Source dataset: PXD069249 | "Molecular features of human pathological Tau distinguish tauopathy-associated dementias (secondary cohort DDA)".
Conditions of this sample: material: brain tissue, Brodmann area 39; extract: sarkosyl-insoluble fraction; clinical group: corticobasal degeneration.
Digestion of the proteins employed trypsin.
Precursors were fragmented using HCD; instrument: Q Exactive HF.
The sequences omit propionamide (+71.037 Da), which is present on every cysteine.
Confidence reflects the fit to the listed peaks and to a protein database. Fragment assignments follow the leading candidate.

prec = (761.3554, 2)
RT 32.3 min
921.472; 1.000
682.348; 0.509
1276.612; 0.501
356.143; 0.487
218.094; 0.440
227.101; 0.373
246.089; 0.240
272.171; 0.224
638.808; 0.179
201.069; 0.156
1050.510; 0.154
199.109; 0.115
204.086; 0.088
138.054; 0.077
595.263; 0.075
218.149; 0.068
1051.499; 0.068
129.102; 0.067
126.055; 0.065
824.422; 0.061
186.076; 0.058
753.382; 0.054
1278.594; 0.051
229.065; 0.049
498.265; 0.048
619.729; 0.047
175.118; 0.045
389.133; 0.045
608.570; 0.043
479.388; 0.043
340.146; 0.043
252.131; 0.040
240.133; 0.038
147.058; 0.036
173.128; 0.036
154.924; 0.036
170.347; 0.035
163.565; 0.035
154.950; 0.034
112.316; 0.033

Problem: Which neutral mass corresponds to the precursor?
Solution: That works out to 1520.696 Da: (m/z − 1.00728) × 2.

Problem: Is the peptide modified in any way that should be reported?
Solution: No, none to report.

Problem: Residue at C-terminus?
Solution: Arginine, written R.

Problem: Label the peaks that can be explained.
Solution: 175.118 is y1 +R | 272.171 is y2 +P | 498.265 is y4 +PE | 682.348 is y6 +PS | 753.382 is y7 +A | 824.422 is y8 +A | 921.472 is y9 +P | 1050.510 is y10 +E | 1276.612 is y12 +PE | 638.808 is y12++ | 246.089 is b2 +AC | 218.094 is a2 | 199.109 is int(PE-CO) | 227.101 is int(PE) | 240.133 is int(PAA) | 356.143 is int(PEE)

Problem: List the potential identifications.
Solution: ACPEEPAAPSPEPR (secure, 99%)

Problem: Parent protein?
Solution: Kelch repeat and BTB domain-containing protein 11 (KBTBD11, O94819), residues 98 to 111.

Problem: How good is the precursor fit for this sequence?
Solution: Error in ppm: +2.2 (calculated m/z 761.3537).

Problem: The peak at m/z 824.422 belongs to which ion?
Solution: m/z 824.422 = y8; the last 8 residues (AAPSPEPR), charge 1+.